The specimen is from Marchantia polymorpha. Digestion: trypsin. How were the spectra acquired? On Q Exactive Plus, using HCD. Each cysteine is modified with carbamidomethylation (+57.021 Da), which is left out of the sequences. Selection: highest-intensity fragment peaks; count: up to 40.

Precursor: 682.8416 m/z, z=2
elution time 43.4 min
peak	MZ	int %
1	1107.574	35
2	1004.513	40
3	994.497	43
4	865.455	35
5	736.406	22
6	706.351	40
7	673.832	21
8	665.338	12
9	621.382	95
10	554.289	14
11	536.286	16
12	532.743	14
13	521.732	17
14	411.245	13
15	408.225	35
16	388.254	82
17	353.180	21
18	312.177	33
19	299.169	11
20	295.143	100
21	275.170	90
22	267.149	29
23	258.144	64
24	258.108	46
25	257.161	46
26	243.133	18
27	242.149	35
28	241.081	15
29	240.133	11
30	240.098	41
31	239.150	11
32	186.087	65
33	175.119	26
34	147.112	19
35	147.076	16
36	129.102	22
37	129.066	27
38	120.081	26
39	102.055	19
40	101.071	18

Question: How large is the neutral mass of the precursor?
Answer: M = (m/z − 1.00728) × 2 = 1363.669 Da.

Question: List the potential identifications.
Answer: EQLEEDPIVHR
Match confidence: 0.99

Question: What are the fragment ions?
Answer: 101.071 [imm(Q)] | 102.055 [a1] | 175.119 [y1] | 240.098 [b2-H2O] | 241.081 [b2-NH3] | 258.108 [b2] | 312.177 [y2] | 353.180 [b3-H2O] | 411.245 [y3] | 554.289 [y9²⁺] | 621.382 [y5] | 673.832 [parent-H2O²⁺] | 736.406 [y6] | 865.455 [y7] | 994.497 [y8] | 1107.574 [y9]

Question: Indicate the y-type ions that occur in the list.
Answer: y1, y2, y3, y5, y6, y7, y8 and y9.

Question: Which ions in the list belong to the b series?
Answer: b2.

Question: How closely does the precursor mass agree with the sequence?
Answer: Compared with the calculated m/z (682.8439), the error amounts to -3.3 ppm.

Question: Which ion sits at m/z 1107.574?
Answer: What appears at m/z 1107.574 is y9, namely the last 9 residues (LEEDPIVHR), charge 1+.